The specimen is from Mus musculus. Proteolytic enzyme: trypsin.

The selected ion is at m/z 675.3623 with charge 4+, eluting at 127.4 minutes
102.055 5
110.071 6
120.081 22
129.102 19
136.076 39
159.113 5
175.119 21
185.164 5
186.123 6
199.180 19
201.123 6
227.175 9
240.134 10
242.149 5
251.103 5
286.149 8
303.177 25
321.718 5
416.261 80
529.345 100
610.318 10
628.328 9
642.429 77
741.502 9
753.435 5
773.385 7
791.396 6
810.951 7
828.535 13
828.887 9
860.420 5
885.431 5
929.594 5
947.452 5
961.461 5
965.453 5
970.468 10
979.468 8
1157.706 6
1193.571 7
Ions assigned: a1 = 102.055, immonium Y = 136.076, y1 = 175.119, internal-GK = 186.123, internal-LI-CO = 199.180, internal-SL = 201.123, internal-LI = 227.175, b2-H2O = 240.134, internal-QI = 242.149, internal-YS = 251.103, y2-NH3 = 286.149, y2 = 303.177, y5^2 = 321.718, y3 = 416.261, y4 = 529.345, b5-H2O = 610.318, b5 = 628.328, y5 = 642.429, y6 = 741.502, y13^2 = 753.435, b6-H2O = 773.385, b6 = 791.396, y14^2 = 810.951, y7 = 828.535, b14^2 = 828.887, b7-H2O = 860.420, b15^2 = 885.431, b8-H2O = 947.452, b8 = 965.453, b17-H2O^2 = 970.468, b17^2 = 979.468, y10 = 1157.706, b10 = 1193.571
Hits:
  EKEQIYSSLDYGKDLTSVLILQR, 99%
Formula: C120H196N30O40
Explained intensity: 89%
Source protein: Spectrin beta chain, erythrocytic (Sptb, P15508)
Location: 647-669
Protein's organism: Mus musculus